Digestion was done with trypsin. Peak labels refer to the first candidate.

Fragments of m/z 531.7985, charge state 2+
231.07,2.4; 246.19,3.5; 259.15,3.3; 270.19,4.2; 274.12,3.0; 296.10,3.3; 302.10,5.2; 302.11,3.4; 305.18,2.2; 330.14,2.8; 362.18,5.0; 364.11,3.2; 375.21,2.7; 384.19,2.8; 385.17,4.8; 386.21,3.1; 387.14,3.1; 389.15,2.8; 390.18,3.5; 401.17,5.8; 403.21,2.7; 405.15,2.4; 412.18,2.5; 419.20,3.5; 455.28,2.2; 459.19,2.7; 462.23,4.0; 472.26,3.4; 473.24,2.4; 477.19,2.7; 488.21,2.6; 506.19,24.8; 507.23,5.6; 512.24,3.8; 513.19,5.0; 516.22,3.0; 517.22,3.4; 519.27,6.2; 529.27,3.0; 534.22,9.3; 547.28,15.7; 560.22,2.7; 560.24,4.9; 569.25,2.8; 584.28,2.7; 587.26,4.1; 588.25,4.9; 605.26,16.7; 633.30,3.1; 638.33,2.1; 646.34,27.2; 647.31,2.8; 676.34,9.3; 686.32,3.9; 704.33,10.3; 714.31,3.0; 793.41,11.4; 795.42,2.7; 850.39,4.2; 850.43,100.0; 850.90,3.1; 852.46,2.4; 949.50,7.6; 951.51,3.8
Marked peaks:
y(5)	547.28
y(6)	646.34
y(7)	793.41
y(8)	850.43
y(9)	949.50
int. DDA	302.10
int. VDDA	401.17
Match: LVGFVDDAVK
Estimated confidence: 0.99
Modified residues: none; Formula: C49H79N11O15; Calculated mass: 1061.5757 Da; Mass error: +6.3 ppm; Intensity explained: 42%; Precursor neutral mass: 1061.582 Da